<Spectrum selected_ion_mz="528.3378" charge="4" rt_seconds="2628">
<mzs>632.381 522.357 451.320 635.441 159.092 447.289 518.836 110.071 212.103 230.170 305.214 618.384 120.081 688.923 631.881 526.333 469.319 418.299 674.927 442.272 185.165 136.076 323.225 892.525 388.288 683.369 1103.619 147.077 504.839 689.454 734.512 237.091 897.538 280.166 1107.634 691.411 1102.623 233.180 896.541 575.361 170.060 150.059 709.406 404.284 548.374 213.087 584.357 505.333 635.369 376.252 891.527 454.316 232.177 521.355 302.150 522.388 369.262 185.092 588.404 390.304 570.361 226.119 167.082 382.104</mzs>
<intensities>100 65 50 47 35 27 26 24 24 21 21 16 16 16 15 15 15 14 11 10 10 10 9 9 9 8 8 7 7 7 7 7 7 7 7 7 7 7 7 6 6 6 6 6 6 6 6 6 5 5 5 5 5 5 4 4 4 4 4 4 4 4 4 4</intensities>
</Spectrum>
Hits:
- (tmtpro)-LSK(tmtpro)DPNIVIAK(tmtpro)	99%
PTMs: a TMTpro tag on the N-terminus, a TMTpro tag on K3 and a TMTpro tag on K11
Monoisotopic mass: 2109.3343 Da
Protein: Protein disulfide-isomerase A3 (PDIA3, P30101)
Protein positions: 423-433
Neutral mass: 2109.322 Da
Order not fixed by the main ion series: D4-P5
Peak annotations: 451.320 y(1), 522.357 y(2), 635.441 y(3), 734.512 y(4), 418.299 b(1), 505.333 b(2), 469.319 b(3)++, 575.361 b(5)++, 632.381 b(6)++, 688.923 b(7)++, 390.304 a(1), 635.369 internal SK(tmtpro)D, 305.214 cleaved tag

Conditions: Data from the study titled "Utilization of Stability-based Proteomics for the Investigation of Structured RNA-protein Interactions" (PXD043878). This sample is of Homo sapiens origin. Sample conditions: strain: LNCaP; material: nuclear lysate. Protein digestion was performed with trypsin. Instrument used: Orbitrap Exploris 480. Fragmentation used: HCD.